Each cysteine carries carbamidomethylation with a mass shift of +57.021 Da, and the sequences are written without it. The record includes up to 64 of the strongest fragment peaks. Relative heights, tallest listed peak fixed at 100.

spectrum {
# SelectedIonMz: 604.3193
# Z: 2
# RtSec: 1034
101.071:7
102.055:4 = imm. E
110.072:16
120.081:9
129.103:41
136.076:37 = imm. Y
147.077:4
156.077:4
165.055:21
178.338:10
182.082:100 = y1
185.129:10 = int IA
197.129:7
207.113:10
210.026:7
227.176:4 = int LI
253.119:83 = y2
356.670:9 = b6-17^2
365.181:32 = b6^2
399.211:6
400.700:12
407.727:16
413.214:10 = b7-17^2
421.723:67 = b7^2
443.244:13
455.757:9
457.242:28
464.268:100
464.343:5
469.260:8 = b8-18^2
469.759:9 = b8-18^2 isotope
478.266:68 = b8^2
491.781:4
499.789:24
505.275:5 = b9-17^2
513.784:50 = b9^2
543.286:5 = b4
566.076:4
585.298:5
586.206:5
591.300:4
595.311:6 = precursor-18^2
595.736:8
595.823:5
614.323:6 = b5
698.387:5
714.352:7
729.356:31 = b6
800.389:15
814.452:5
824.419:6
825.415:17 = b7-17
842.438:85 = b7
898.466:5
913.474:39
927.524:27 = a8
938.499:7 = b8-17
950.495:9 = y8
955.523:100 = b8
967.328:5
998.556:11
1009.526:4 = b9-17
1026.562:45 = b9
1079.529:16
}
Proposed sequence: KEERADLIAY
Assignment confidence: 99%
Next best: none
Modified residues: none | Explained intensity: 63% | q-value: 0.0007 | Observed mass: 1206.624 Da

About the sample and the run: Sample: Homo sapiens. Conditions of this sample: material: sperm; extract: acid-extracted protamines, gel bands of protamine 1 and 2. Digestion: chymotrypsin. Analysis was carried out on Orbitrap Fusion Lumos.